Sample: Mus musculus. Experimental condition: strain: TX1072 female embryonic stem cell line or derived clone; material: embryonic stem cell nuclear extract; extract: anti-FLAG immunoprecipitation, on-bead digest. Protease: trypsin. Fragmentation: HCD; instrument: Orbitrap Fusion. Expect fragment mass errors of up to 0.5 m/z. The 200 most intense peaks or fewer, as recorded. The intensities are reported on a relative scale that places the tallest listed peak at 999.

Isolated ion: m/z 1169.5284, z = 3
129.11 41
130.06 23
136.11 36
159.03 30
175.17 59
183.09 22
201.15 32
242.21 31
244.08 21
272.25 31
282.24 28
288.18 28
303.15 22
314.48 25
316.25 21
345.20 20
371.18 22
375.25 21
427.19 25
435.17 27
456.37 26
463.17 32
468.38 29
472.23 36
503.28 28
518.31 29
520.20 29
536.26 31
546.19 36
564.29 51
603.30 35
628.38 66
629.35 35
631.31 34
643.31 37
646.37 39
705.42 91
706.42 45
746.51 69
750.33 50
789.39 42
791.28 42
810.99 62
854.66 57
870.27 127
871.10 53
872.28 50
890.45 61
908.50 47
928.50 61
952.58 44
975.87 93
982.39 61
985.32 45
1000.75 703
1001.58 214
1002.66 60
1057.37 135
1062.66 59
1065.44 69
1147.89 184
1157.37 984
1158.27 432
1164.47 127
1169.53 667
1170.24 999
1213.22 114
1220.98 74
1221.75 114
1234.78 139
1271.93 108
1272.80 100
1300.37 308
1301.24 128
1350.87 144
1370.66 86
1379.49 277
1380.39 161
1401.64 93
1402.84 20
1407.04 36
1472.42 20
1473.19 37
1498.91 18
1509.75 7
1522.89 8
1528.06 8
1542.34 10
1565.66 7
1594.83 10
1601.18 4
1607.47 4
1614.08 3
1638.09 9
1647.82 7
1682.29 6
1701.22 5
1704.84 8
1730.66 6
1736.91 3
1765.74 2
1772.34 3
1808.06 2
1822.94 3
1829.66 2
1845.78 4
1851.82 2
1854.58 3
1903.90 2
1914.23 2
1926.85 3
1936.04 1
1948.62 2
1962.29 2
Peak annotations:
y1 175.17
y7 705.42
y14++ 746.51
y15++ 810.99
y19++ 1000.75
y22++ 1157.37
y24++ 1271.93
y25++ 1300.37
y26++ 1350.87
y27++ 1379.49
b4 435.17
b5 564.29
b6 750.33
b8 908.50
b23++ 1234.78
b26++ 1401.64
y4-H2O 472.23
y28-H2O+++ 975.87
b5-H2O 546.19
b7-H2O 789.39
y20++ or y30-H2O+++ 1057.37
W immonium 159.03
y7 isotope 706.42
Putative peptide: TSMDEWGTGTQPCLPGPQESLRPMSDTGGAPFR (prob. 99%)
Elemental formula: C148H228N42O51S3
Monoisotopic mass: 3505.5701 Da
Error: -1.9 ppm
Intensity explained: 40%
Bond coverage: 13 of 32
Protein: Rho guanine nucleotide exchange factor 17 (Arhgef17, Q80U35)
Protein positions: 333-365
Protein's organism: Mus musculus
Order not shown by the fragments: T1-D4, T10-Q11, P12-L14, P15-Q18, S20-P23, M24-D26, T27-F32